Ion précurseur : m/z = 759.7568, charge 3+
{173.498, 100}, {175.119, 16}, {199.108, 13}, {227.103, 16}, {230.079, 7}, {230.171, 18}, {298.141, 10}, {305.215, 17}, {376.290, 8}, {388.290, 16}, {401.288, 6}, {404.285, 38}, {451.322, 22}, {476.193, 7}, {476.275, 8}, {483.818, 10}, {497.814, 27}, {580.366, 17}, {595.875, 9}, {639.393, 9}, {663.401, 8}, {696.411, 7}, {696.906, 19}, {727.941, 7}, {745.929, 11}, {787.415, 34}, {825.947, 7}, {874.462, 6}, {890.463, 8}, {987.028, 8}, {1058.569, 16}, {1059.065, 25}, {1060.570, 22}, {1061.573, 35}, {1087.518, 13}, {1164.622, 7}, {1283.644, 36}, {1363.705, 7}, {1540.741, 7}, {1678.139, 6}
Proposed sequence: (tmtpro)-K(tmtpro)QEPVGQDC(cam)PELLR
How sure: 99%
Could also be: -
PTMs: a TMTpro tag on the N-terminus, a TMTpro tag on K1 and carbamidomethylation on C9
Chemical formula: C86[13C]14H167N23[15N]4O30S
Bonds covered: 8 of 13
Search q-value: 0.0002
Protein: Mixed lineage kinase domain-like protein (Mlkl, Q9D2Y4)
Location: 416-429
Species: Mus musculus
Assigned peaks:
{173.498, 100} ?, {175.119, 16} y1+, {199.108, 13} ?, {227.103, 16} ?, {230.079, 7} ?, {230.171, 18} ?, {298.141, 10} ?, {305.215, 17} whole tag, {376.290, 8} ?, {388.290, 16} ?, {401.288, 6} y3+, {404.285, 38} ?, {451.322, 22} ?, {476.193, 7} ?, {476.275, 8} ?, {483.818, 10} ?, {497.814, 27} b3++, {580.366, 17} ?, {595.875, 9} b5++, {639.393, 9} ?, {663.401, 8} ?, {696.411, 7} ?, {696.906, 19} ?, {727.941, 7} ?, {745.929, 11} b8++, {787.415, 34} y6+, {825.947, 7} b9++, {874.462, 6} b10++, {890.463, 8} ?, {987.028, 8} b12-NH3++, {1058.569, 16} ?, {1059.065, 25} ?, {1060.570, 22} ?, {1061.573, 35} ?, {1087.518, 13} y9+, {1164.622, 7} ?, {1283.644, 36} y11+, {1363.705, 7} ?, {1540.741, 7} y13+, {1678.139, 6} ?

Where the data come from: Origin (species): Mus musculus. Proteins were proteolysed with trypsin. Peptides were fragmented with HCD and the spectra were recorded on Orbitrap Fusion.